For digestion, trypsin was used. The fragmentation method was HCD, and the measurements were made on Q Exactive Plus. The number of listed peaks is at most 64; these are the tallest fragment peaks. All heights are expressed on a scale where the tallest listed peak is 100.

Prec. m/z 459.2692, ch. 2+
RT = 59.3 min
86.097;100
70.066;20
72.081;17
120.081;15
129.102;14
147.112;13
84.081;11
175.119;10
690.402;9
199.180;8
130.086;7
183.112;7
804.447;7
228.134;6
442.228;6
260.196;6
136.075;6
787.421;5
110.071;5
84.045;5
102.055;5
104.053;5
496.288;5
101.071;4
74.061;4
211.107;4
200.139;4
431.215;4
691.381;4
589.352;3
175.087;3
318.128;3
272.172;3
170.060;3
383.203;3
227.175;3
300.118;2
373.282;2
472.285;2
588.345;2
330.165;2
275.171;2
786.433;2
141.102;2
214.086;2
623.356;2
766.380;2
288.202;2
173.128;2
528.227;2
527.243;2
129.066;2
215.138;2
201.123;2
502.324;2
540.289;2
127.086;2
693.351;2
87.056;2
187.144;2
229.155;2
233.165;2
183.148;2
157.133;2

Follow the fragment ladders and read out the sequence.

From precursor m/z 459.2692 and charge 2+, the neutral mass comes to 916.524 Da.

y ions in order from the C-terminus, measured from water plus a proton (19.018):
y1 147.112: +128.094 = K
y2 260.196: +113.084 = L/I
y3 373.282: +113.086 = L/I
y4 502.324: +129.042 = E
y5 589.352: +87.028 = S
y6 690.402: +101.050 = T
y7 804.447: +114.045 = N
MH+ minus the last y ion: 113.08 = L/I

Assigned peptide LNTSELIK, theoretical mass 916.523 Da. These steps cannot tell L from I.

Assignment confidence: 99%
Peak labels: 86.097 L/I immonium, 129.102 y1-H2O, 147.112 y1, 84.081 K-NH3 immonium, 690.402 y6, 199.180 int(LI-CO), 130.086 y1-NH3, 804.447 y7, 228.134 b2, 260.196 y2, 787.421 y7-NH3, 84.045 E-H2O immonium, 102.055 E immonium, 74.061 T immonium, 211.107 b2-NH3, 200.139 a2, 431.215 int(TSEL), 589.352 y5, 318.128 int(TSE), 227.175 int(LI), 300.118 int(TSE-H2O), 373.282 y3, 330.165 int(SEL), 786.433 y7-H2O, 528.227 b5-NH3, 527.243 b5-H2O, 502.324 y4, 87.056 N immonium